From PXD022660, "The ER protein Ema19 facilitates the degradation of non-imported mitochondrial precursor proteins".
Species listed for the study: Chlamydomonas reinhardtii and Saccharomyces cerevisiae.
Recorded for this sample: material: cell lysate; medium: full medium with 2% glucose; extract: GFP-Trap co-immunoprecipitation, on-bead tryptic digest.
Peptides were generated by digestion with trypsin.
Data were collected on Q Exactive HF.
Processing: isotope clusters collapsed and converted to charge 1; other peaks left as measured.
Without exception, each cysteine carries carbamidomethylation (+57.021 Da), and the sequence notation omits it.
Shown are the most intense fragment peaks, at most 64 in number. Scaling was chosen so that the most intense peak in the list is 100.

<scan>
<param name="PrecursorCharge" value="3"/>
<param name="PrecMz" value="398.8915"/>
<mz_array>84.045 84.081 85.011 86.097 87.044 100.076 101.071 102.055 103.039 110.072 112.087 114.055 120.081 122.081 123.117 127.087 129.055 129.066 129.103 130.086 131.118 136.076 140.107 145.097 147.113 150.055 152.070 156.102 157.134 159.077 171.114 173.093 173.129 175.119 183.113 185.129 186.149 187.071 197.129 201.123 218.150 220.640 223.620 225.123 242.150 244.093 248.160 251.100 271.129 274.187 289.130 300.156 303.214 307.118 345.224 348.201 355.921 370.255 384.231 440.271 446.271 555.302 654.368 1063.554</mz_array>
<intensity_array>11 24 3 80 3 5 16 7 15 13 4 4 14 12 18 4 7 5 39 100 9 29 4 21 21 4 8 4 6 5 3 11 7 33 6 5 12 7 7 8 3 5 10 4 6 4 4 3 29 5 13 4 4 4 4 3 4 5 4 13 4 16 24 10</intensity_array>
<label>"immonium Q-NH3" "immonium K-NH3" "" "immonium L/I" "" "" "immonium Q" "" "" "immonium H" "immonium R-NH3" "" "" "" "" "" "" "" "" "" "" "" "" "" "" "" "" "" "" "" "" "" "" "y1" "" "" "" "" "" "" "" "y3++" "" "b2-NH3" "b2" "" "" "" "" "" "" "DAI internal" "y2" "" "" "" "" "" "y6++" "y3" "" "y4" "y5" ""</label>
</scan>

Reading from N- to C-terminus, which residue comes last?
Arginine, written R.

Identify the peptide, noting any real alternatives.
LQDAIVDHKR
Certainty: 99%
Other possibilities: none close

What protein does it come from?
Eisosome protein 1 (EIS1, Q05050, Saccharomyces cerevisiae), residues 572 to 581.

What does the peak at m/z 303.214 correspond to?
It is y2 at m/z 303.214: the last 2 residues (KR), charge 1+.

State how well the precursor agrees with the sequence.
With a calculated m/z of 398.8912, the error comes to +0.8 ppm.